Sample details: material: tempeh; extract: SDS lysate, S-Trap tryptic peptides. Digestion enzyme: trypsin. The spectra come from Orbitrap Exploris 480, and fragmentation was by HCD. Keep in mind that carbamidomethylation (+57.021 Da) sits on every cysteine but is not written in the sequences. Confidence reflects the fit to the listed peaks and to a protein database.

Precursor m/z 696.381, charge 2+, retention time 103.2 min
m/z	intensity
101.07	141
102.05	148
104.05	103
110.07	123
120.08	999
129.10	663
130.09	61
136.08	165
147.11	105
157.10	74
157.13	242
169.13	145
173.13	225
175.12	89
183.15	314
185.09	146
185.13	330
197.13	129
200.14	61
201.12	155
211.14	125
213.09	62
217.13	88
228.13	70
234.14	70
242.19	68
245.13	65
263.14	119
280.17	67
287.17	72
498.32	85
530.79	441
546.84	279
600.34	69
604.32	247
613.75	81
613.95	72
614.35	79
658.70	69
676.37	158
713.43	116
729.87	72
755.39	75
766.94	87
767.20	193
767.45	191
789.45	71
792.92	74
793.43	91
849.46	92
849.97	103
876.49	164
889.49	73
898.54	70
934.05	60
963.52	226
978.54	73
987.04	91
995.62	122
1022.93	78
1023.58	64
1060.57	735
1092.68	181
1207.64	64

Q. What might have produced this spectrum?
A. ALFPSSIGLDMLK
Confidence: very strong, 99%
Other contenders: n/a

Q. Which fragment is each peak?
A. 147.11 (y1) | 676.37 (y6) | 789.45 (y7) | 876.49 (y8) | 963.52 (y9) | 1060.57 (y10) | 530.79 (y10++) | 1207.64 (y11) | 604.32 (y11++) | 185.13 (b2) | 129.10 (y1-H2O) | 130.09 (y1-NH3) | 242.19 (y2-H2O) | 157.13 (a2) | 104.05 (Imm-M) | 120.08 (Imm-F)